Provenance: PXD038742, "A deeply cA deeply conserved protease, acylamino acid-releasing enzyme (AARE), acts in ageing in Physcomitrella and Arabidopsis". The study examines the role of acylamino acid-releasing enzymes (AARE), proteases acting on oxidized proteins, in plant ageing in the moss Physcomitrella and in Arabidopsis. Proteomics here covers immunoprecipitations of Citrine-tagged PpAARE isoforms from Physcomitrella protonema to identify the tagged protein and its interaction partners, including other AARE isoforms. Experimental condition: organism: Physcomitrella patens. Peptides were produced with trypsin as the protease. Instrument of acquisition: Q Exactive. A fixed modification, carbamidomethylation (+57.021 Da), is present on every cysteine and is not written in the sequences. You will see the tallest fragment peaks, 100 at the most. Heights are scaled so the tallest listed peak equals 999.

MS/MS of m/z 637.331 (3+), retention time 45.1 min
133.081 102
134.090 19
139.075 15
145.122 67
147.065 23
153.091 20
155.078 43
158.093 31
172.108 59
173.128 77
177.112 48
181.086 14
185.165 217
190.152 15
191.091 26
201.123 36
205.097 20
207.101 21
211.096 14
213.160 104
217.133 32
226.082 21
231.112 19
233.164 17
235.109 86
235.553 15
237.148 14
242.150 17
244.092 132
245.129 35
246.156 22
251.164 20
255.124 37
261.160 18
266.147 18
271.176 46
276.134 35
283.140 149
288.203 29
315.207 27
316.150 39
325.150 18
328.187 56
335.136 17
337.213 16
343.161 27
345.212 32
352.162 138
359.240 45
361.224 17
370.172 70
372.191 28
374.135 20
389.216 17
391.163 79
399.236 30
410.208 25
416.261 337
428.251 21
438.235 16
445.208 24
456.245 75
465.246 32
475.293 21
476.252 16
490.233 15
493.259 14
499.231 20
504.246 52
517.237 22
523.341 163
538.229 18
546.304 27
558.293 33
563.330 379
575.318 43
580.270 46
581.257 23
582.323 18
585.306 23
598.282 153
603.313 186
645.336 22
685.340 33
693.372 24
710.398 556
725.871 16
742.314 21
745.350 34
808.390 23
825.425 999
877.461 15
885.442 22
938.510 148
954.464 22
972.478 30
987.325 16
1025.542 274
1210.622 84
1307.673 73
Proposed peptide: LVDQFPGQSIDFFGALR
Probability correct: 99%
PTMs: none | Molecular formula: C89H132N22O25 | Intensity explained: 73% | Cleavages seen: 13 of 16 | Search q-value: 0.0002 | Neutral mass: 1908.971 Da
Labelled peaks:
- 288.203: y(2)
- 359.240: y(3)
- 416.261: y(4)
- 563.330: y(5)
- 710.398: y(6)
- 825.425: y(7)
- 938.510: y(8)
- 1025.542: y(9)
- 1210.622: y(11)
- 1307.673: y(12)
- 213.160: b(2)
- 328.187: b(3)
- 456.245: b(4)
- 603.313: b(5)
- 885.442: b(8)
- 972.478: b(9)
- 158.093: y(1)-NH3
- 271.176: y(2)-NH3
- 399.236: y(4)-NH3
- 546.304: y(5)-NH3
- 693.372: y(6)-NH3
- 645.336: y(12)-H2O 2+
- 438.235: b(4)-H2O
- 585.306: b(5)-H2O
- 954.464: b(9)-H2O
- 185.165: a(2)
- 428.251: a(4)
- 575.318: a(5)
- 173.128: int(SI-CO)
- 201.123: int(SI)
- 205.097: int(FG)
- 217.133: int(FP-CO)
- 242.150: int(GAL)
- 244.092: int(DQ)
- 245.129: int(FP)
- 276.134: int(QF)
- 283.140: int(PGQ)
- 316.150: int(SID)
- 343.161: int(VDQ)
- 370.172: int(PGQS)
- 389.216: int(FGAL)
- 391.163: int(DQF)
- 490.233: int(VDQF)
- 598.282: int(PGQSID)